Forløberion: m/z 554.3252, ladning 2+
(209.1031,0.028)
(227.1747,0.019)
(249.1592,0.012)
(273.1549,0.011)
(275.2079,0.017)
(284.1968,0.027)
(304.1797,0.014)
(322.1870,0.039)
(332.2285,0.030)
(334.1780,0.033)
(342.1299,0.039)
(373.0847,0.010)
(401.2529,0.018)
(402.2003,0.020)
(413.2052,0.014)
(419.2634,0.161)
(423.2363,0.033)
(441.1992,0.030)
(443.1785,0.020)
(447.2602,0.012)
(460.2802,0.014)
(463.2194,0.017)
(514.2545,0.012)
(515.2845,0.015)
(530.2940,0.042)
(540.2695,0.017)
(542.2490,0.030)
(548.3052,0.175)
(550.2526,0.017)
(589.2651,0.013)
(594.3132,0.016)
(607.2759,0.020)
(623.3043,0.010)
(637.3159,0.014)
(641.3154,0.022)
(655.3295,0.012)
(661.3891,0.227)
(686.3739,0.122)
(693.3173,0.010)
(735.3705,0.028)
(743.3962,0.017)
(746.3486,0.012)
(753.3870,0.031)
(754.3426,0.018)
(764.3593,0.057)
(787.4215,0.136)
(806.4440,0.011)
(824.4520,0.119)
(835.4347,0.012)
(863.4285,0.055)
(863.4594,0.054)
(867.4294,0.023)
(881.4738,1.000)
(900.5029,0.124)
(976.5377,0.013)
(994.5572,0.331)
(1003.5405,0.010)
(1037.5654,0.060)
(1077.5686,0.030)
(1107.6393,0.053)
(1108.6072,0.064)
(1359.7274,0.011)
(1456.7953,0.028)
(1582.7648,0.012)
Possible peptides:
  ILGYIESGKK	0.99
PTMs: none; Mass error: +2.1 ppm; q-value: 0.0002
Annotated peaks: y8 at 881.4738, y9 at 994.5572, y6 at 661.3891, y5 at 548.3052, y4 at 419.2634, y7 at 824.4520, y8-H2O at 863.4594, parent at 1107.6393, y5-H2O at 530.2940, int LGY at 334.1780, y3 at 332.2285, b3 at 284.1968, int ESGK at 402.2003, b2 at 227.1747, y4-H2O at 401.2529, int GYIE at 463.2194, y2 at 275.2079, y9-H2O at 976.5377, b4 at 447.2602, int SGK at 273.1549, y7-H2O at 806.4440
Looks chimeric with: AHITPEDVVK, charge 2, m/z 554.81; its peaks: b2 at 209.1031, b3 at 322.1870, b4 at 423.2363, y4 at 460.2802, y6 at 686.3739, b7 at 764.3593, y7 at 787.4215, b8 at 863.4285, y8 at 900.5029, y9 at 1037.5654

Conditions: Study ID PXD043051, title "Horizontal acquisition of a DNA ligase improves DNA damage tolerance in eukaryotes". Origin (species): Adineta vaga. Sample conditions: material: whole animal soluble protein extract. The protease here was trypsin. Data were collected on timsTOF Pro.